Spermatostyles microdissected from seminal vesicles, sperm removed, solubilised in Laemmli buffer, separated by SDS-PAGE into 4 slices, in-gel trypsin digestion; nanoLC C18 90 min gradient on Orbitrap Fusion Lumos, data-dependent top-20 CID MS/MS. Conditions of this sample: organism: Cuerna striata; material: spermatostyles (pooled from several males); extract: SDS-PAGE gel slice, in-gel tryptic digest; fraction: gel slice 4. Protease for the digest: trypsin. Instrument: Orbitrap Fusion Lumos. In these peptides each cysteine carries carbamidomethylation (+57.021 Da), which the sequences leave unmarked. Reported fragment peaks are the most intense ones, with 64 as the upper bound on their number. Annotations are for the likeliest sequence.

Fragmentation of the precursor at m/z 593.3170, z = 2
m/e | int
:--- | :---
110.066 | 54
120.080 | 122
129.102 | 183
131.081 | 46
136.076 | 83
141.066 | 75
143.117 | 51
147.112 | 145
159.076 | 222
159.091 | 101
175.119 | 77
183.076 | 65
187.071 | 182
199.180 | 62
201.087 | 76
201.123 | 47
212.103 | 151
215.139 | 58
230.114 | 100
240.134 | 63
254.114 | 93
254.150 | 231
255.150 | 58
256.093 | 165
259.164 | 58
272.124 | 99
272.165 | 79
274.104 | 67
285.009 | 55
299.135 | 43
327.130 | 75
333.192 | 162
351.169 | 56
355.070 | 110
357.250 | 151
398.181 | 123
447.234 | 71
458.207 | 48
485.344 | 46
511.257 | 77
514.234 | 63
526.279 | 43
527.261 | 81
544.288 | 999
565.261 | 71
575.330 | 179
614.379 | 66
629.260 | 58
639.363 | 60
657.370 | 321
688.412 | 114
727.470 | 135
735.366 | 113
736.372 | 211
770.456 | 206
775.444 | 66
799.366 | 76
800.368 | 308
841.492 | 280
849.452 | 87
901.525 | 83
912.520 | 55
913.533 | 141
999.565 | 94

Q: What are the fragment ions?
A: 147.11 [y1] | 333.19 [y2] | 447.23 [y3] | 544.29 [y4] | 657.37 [y5] | 770.46 [y6] | 841.49 [y7] | 912.52 [y8] | 999.57 [y9] | 187.07 [b2] | 274.10 [b3] | 129.10 [y1-H2O] | 526.28 [y4-H2O] | 527.26 [y4-NH3] | 256.09 [b3-H2O] | 327.13 [b4-H2O] | 159.08 [a2] | 212.10 [PN internal] | 230.11 [SAA internal] | 398.18 [PNW internal] | 159.09 [immonium W]

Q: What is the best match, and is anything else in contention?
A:
#1 GESAALLPNWK	0.99
Likely interfering peptide: GTLLGLDYM(ox)GK [z=2] - 351.17 [y3] | 514.23 [y4] | 629.26 [y5] | 799.37 [y7]